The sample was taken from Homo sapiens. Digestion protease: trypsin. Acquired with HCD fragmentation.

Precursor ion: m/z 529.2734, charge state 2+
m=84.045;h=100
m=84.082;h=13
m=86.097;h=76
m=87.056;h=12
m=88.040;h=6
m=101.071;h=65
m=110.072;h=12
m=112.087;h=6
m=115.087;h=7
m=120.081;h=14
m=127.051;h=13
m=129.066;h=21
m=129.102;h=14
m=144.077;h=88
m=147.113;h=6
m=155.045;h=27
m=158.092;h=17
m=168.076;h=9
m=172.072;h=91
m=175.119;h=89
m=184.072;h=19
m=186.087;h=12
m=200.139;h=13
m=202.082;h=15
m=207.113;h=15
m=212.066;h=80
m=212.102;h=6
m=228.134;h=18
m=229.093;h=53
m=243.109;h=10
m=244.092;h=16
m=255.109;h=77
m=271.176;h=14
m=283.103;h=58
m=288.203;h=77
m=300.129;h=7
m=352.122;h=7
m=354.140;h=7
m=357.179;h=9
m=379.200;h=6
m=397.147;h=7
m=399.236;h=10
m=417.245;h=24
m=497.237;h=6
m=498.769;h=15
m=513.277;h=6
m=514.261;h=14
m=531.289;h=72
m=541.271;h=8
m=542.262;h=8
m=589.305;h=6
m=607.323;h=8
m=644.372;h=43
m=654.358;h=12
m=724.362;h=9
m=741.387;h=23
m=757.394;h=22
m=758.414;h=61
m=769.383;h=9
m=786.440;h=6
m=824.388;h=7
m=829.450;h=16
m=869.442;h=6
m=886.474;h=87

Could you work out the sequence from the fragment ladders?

The neutral mass of the precursor (m/z 529.2734, 2+) is 1056.532 Da.

y ions in order from the C-terminus, measured from water plus a proton (19.018):
y1 175.119: +156.101 = R
y2 288.203: +113.084 = L/I
y3 417.245: +129.042 = E
y4 531.289: +114.044 = N
y5 644.372: +113.083 = L/I
y6 758.414: +114.042 = N
y7 829.450: +71.036 = A
y8 886.474: +57.024 = G
Last y ion to MH+: 171.07 = possibly G + N

The b ions, taken from the N-terminus, build up from a proton (1.007):
b 172.072: +171.065 = possibly G + N
b 229.093: +57.021 = G
b 300.129: +71.036 = A

Sequence with mass gaps: <gap 171.065>GANLNELR. Any L could be I.

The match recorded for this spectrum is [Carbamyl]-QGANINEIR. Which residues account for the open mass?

[Carbamyl]-Q weighs 171.064, for the gap of 171.065.
Its calculated mass is 1056.531 Da, and the precursor gives 1056.532.

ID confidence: 99%
Identified fragments: E-18 immonium 84.05, L/I immonium 86.10, N immonium 87.06, Q immonium 101.07, R-17 immonium 112.09, internal GA 129.07, a1 144.08, y1-17 158.09, b1 172.07, y1 175.12, internal AN 186.09, internal NI-28 200.14, b2-17 212.07, internal NI 228.13, b2 229.09, internal GAN 243.11, internal NE 244.09, y2-17 271.18, b3-17 283.10, y2 288.20, b3 300.13, internal INE 357.18, b4-17 397.15, y3-18 399.24, y3 417.25, y4-18 513.28, y4-17 514.26, y4 531.29, y5 644.37, y6-17 741.39, y6 758.41, y7 829.45, y8-17 869.44, y8 886.47